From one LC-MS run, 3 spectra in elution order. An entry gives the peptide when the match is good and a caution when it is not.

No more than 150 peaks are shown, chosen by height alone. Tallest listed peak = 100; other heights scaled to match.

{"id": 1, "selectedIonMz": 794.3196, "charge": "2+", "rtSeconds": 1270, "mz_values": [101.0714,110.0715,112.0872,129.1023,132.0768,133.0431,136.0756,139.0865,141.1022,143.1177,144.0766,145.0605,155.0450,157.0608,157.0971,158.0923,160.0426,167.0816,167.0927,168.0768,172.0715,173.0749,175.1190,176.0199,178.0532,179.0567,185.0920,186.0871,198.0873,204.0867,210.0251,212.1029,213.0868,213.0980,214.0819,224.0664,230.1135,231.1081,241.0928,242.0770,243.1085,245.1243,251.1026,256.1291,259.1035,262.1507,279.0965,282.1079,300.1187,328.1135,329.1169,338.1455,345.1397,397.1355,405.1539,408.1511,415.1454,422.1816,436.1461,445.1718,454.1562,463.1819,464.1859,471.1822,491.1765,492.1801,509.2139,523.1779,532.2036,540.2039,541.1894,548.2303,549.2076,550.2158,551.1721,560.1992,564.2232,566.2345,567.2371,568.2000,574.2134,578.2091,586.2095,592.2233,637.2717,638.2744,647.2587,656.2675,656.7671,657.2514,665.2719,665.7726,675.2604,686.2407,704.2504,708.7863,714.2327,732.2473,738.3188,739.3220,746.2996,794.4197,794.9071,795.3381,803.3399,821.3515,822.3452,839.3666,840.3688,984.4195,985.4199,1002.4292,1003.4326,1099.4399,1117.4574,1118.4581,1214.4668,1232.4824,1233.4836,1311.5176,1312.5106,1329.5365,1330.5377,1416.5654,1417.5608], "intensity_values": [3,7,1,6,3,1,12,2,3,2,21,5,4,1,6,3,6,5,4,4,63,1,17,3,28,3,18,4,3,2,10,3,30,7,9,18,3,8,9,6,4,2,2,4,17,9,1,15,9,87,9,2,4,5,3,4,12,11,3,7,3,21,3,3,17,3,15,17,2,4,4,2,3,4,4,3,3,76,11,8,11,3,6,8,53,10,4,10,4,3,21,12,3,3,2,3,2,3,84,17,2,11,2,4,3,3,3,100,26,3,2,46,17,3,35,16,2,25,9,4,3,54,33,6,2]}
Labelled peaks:
y1 175.1190
y2 262.1507
y3 422.1816
y4 509.2139
y5 566.2345
y6 637.2717
y7 738.3188
y8 839.3666
y9 1002.4292
y10 1117.4574
y11 1232.4824
y12 1329.5365
y12^2 665.2719
y13 1416.5654
y13^2 708.7863
b2 172.0715
b3 259.1035
b5 471.1822
b6 586.2095
y1-NH3 158.0923
y2-NH3 245.1243
y3-NH3 405.1539
y5-NH3 549.2076
y8-H2O 821.3515
y9-H2O 984.4195
y10-H2O 1099.4399
y11-H2O 1214.4668
y12-H2O 1311.5176
y12-H2O^2 656.2675
b3-H2O 241.0928
b4-H2O 338.1455
b6-H2O 568.2000
a2 144.0766
a3 231.1081
internal GS 145.0605
internal SP-CO 157.0971
internal SP-H2O 167.0816
internal SP 185.0920
internal TAG-H2O 212.1029
internal PD 213.0868
internal TAG 230.1135
internal DY-CO 251.1026
internal DY 279.0965
internal SPD-H2O 282.1079
internal SPD 300.1187
internal PDD 328.1135
internal SPDD 415.1454
internal PDDY 491.1765
internal PDDYT 592.2233
immonium R-NH3 112.0872
immonium C(cam) 133.0431
immonium Y 136.0756
b2 iso1 173.0749
internal PDD iso1 329.1169
internal PDDY iso1 492.1801
y5 iso1 567.2371
y6 iso1 638.2744
y12-H2O^2 iso1 656.7671
y12^2 iso1 665.7726
y7 iso1 739.3220
y8 iso1 840.3688
y9-H2O iso1 985.4199
y9 iso1 1003.4326
y10 iso1 1118.4581
y11 iso1 1233.4836
y12-H2O iso1 1312.5106
y12 iso1 1330.5377
y13 iso1 1417.5608
Sequence: [+57.0215]-GGSPDDYTTAGSC[+57.0215]SR
How sure: 0.65
Lower-ranked matches: none found

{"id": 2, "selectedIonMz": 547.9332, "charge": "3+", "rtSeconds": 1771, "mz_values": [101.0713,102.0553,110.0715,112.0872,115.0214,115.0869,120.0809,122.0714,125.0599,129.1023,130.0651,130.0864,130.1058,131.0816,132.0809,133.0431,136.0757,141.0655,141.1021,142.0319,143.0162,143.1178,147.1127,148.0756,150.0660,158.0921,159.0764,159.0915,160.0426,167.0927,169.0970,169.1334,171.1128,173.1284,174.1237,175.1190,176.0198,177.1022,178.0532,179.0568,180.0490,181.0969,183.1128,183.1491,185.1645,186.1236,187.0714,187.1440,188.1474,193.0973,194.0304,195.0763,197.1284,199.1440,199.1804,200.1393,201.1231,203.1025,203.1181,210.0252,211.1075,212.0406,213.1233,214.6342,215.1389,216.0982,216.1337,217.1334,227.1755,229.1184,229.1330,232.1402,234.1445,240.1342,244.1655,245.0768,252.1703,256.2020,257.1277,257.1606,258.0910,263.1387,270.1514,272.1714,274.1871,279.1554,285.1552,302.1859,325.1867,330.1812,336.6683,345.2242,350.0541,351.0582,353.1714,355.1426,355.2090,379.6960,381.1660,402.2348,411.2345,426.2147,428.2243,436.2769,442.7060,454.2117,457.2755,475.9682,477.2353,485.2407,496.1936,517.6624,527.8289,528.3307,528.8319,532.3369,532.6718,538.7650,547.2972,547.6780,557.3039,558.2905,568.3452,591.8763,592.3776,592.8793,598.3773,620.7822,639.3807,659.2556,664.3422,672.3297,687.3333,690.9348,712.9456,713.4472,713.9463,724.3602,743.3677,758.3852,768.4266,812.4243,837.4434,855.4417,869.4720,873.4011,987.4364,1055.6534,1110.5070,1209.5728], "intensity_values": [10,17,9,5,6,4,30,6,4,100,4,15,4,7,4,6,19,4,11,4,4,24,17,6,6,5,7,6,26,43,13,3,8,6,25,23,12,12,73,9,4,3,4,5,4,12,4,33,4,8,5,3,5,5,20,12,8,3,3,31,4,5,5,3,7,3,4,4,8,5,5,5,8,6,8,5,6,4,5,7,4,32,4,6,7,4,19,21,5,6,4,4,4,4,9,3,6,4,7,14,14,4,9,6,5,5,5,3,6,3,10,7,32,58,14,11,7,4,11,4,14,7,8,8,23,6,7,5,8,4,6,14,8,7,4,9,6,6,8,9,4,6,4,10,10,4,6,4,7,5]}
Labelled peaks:
y1 147.1127
y2 234.1445
y4 402.2348
y7 758.3852
y7^2 379.6960
y8 855.4417
y8^2 428.2243
y12^2 724.3602
b2 381.1660
b3 496.1936
b4 659.2556
b6^2 442.7060
b9^2 620.7822
y1-H2O 129.1023
y1-NH3 130.0864
y2-H2O 216.1337
a1 167.0927
a2 353.1714
immonium H 110.0715
immonium C(cam) 133.0431
immonium Y 136.0757
immonium W 159.0915
y1-H2O iso1 130.1058
Sequence: [+57.0215]-HWDYKPPC[+57.0215]VPASK
How sure: 0.40
Lower-ranked matches: H[+57.0215]WDYKPPC[+57.0215]VPASK [0.35]
The site of the modification is ambiguous.

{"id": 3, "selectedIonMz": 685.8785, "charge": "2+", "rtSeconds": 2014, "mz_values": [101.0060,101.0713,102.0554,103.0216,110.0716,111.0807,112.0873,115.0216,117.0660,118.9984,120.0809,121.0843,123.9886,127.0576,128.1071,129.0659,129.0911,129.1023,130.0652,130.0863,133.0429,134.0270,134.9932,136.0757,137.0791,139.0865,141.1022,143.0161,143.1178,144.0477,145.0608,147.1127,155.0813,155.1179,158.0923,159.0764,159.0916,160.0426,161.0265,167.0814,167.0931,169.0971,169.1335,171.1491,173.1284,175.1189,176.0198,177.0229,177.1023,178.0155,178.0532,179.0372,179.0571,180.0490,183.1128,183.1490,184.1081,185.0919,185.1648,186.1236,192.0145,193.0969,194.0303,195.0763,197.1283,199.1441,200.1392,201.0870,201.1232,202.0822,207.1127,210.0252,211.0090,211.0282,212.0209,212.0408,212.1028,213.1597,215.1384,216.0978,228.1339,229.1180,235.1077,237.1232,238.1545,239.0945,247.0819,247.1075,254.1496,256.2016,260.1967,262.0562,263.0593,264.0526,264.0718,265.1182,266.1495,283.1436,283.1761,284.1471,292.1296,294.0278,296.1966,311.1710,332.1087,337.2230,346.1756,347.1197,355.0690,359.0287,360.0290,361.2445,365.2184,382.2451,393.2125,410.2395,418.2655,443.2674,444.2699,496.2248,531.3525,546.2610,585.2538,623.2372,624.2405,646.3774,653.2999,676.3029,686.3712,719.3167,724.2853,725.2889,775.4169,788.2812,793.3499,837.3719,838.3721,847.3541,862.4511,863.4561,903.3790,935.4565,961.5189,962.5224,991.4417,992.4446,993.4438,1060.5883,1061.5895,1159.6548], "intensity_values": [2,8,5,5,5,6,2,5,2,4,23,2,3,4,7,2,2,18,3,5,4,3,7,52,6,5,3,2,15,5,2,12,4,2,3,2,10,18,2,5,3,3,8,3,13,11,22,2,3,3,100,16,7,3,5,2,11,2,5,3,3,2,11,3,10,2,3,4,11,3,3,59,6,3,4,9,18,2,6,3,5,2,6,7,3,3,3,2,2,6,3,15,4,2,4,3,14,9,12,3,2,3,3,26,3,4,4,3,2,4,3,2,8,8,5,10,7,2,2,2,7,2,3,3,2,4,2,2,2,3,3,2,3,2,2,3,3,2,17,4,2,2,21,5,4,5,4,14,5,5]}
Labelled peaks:
y1 147.1127
y2 260.1967
y3 361.2445
y4 418.2655
y5 531.3525
y6 646.3774
y7 775.4169
y8 862.4511
y9 961.5189
y10 1060.5883
y11 1159.6548
b2 212.1028
b3 311.1710
b4 410.2395
y1-H2O 129.1023
y1-NH3 130.0863
a2 184.1081
a3 283.1761
a4 382.2451
immonium E 102.0554
y8 iso1 863.4561
y9 iso1 962.5224
y10 iso1 1061.5895
Sequence: [+57.0215]-GPVVVSEDLGTIK
How sure: 0.60
Lower-ranked matches: none found

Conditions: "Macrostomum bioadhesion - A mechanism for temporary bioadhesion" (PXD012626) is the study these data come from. Sample source (organism): Macrostomum lignano. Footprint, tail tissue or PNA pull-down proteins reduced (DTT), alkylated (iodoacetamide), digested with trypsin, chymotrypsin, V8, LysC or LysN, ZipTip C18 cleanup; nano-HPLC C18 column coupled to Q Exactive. Sample details: strain: DV1; material: adhesive footprints. The protease here was trypsin. Fragmentation was carried out by HCD, with Q Exactive as the instrument.